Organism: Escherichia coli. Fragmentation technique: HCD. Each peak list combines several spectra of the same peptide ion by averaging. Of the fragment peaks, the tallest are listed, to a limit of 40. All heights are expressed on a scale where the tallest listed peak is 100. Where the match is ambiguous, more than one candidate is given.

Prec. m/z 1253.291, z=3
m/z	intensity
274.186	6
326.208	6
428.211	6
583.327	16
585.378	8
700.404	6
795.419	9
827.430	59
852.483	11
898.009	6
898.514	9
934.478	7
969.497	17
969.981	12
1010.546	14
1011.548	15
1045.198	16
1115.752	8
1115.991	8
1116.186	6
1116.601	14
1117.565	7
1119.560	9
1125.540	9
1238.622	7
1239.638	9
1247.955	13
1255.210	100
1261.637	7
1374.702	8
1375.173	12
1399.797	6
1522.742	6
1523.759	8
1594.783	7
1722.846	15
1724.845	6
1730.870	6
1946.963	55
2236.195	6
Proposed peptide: EAVLVDIRDPQSFAMGHAVQAFHLTNDTLGAFMR
Certainty: 60%
Could also be: none of these, 40%
Peaks accounted for: y7 (795.419); b18^2 (969.497); b9 (1011.548); y10 (1125.540); y11 (1238.622); y11 iso1 (1239.638); y23^2 (1261.637); y13 (1522.742); b14-H2O (1523.759)